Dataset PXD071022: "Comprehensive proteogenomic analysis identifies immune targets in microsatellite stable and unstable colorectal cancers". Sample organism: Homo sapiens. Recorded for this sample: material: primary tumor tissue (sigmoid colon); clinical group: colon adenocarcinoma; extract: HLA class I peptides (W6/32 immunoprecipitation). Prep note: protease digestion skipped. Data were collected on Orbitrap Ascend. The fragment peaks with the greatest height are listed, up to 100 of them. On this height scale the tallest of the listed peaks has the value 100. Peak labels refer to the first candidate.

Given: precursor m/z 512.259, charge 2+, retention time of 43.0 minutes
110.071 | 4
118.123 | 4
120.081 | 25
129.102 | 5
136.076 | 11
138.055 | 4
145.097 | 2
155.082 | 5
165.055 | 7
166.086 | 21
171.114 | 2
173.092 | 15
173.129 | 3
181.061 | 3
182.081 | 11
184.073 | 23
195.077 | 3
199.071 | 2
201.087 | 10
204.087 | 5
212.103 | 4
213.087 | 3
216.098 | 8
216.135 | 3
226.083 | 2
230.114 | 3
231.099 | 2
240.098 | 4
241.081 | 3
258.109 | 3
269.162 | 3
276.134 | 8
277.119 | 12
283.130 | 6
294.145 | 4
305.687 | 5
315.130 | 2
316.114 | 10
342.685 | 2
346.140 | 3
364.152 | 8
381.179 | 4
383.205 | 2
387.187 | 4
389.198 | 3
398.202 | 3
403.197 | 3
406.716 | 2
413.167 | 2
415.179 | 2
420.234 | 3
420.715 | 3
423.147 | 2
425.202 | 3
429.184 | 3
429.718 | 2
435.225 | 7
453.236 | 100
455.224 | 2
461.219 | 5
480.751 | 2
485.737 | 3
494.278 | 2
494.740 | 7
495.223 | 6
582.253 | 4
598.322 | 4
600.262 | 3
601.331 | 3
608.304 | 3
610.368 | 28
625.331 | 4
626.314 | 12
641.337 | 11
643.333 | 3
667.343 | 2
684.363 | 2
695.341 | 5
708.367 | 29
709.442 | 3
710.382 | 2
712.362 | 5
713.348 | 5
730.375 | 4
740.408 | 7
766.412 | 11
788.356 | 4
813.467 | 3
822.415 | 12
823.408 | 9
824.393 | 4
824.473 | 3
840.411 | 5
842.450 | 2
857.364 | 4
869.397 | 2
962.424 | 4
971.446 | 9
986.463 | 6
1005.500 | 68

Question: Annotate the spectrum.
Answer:
ion	m/z
y1	166.09
y2	294.15
y3	381.18
y7	766.41
b2	258.11
b7	730.38
b8(2+)	429.72
y2-H2O	276.13
y2-NH3	277.12
y3-NH3	364.15
b2-H2O	240.10
b2-NH3	241.08
b4-H2O	455.22
b6-H2O	625.33
b6-NH3	626.31
b7-H2O	712.36
b7-NH3	713.35
b8-H2O(2+)	420.72
a2	230.11
imm(F)	120.08

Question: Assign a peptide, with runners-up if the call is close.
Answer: QESKGISQF [98%]

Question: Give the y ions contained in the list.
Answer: y1, y2, y3 and y7.

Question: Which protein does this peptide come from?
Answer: AT-rich interactive domain-containing protein 5B (ARID5B, Q14865), residues 932 to 940.

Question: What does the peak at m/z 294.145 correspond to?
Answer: The annotation at m/z 294.145 is y2, which stands for the last 2 residues (QF), charge 1+.

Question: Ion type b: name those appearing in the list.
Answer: b2, b7 and b8.